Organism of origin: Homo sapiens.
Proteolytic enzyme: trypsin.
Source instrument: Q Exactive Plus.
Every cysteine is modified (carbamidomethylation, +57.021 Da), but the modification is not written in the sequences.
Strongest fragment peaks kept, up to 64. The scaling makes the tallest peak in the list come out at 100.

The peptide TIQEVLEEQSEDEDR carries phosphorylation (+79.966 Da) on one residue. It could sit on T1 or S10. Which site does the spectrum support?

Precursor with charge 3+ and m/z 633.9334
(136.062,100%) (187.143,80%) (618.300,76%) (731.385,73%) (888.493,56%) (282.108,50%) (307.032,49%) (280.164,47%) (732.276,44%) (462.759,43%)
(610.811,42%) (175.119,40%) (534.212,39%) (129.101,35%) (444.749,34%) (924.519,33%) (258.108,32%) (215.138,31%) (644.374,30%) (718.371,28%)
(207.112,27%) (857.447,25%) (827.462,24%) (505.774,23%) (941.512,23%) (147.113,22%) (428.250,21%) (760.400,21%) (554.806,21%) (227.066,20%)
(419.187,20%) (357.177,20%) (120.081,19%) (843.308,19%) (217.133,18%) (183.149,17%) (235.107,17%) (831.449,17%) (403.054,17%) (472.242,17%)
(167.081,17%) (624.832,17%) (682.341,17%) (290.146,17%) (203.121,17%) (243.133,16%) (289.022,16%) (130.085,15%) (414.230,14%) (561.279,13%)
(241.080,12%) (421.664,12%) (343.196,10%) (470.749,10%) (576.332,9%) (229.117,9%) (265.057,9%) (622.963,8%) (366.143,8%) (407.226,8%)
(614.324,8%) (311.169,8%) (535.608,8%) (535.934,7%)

Looking at b2 at 215.138, b3 at 343.196 and b4 at 472.242, the match is with S10, not with T1. Localized to S10: TIQEVLEEQS(ph)EDEDR.

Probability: 99%
Assignments: y1 175.119, y2 290.146, y3 419.187, y4 534.212, b2 215.138, b3 343.196, b4 472.242, y6-H3PO4 732.276, a2 187.143